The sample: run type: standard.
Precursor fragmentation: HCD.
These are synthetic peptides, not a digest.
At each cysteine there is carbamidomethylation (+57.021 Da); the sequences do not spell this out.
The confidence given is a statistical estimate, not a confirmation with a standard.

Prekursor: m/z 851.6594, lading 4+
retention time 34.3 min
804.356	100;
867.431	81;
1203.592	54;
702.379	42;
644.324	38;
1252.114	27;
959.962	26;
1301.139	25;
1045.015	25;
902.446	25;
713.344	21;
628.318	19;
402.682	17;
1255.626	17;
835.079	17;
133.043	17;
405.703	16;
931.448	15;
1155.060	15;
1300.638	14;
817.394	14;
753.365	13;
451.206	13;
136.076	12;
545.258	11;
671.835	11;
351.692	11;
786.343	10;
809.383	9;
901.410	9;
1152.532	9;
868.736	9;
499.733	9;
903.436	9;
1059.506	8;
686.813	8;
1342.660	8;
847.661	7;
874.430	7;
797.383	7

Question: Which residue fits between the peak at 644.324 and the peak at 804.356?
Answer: Gap 160.032: cysteine (C) with carbamidomethylation, residue mass 160.031.

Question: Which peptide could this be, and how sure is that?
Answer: KEASEVCPPPGYGLDGLQYSPVQGGDPSENKK
Estimated probability: 99%
Other possibilities: -

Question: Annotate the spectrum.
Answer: 702.379 -> y6, 351.692 -> y6++, 874.430 -> y8, 931.448 -> y9, 1059.506 -> y10, 1255.626 -> y12, 628.318 -> y12++, 1342.660 -> y13, 671.835 -> y13++, 753.365 -> y14++, 902.446 -> y17++, 959.962 -> y18++, 1045.015 -> y20++, 1155.060 -> y22++, 1203.592 -> y23++, 1252.114 -> y24++, 835.079 -> y24+++, 1300.638 -> y25++, 867.431 -> y25+++, 545.258 -> b5, 644.324 -> b6, 804.356 -> b7, 402.682 -> b7++, 901.410 -> b8, 451.206 -> b8++, 499.733 -> b9++, 1152.532 -> b11, 686.813 -> b13++, 786.343 -> b7-H2O, 133.043 -> Imm-C(cam), 136.076 -> Imm-Y, 1301.139 -> y25++ M+1

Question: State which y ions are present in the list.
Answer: y6, y8, y9, y10, y12, y13, y14, y17, y18, y20, y22, y23, y24 and y25.

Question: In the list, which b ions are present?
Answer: b5, b6, b7, b8, b9, b11 and b13.